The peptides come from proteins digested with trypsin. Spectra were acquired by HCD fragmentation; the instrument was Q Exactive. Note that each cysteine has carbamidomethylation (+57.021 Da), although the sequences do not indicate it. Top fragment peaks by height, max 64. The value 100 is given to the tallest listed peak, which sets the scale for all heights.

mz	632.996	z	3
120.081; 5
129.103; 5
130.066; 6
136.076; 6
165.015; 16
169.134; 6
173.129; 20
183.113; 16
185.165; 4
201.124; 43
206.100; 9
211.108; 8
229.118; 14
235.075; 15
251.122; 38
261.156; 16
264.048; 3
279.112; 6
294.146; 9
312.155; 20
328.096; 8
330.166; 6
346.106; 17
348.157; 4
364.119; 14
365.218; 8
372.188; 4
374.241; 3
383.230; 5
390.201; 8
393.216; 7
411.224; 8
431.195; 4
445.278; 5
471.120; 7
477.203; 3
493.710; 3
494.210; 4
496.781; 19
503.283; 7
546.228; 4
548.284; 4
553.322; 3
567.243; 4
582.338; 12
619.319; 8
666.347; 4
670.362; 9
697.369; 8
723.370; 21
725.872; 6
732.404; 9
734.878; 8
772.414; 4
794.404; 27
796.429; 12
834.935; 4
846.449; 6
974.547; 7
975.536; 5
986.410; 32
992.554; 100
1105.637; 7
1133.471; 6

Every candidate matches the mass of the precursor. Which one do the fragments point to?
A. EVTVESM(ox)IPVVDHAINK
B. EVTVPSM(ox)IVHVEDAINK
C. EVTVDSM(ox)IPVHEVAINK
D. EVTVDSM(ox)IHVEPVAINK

Answer: A
Matched b and y ions: 15 for A, 7 for B, 7 for C and 7 for D.

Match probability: 99%
Peak assignments: {"129.103": "y1-H2O", "201.124": "a2", "211.108": "b2-H2O", "229.118": "b2", "235.075": "int SM(ox)", "261.156": "y2", "312.155": "b3-H2O", "330.166": "b3", "346.106": "int ESM(ox)-H2O", "348.157": "int SM(ox)I", "364.119": "int ESM(ox)", "374.241": "y3", "411.224": "b4-H2O", "445.278": "y4", "477.203": "int ESM(ox)I", "496.781": "y9^2+", "548.284": "int PVVDH", "553.322": "y10^2+", "582.338": "y5", "619.319": "int PVVDHA", "670.362": "y12^2+", "697.369": "y6", "725.872": "y13-H2O^2+", "734.878": "y13^2+", "796.429": "y7", "834.935": "y15^2+", "974.547": "y9-H2O", "975.536": "y9-NH3", "992.554": "y9", "1105.637": "y10"}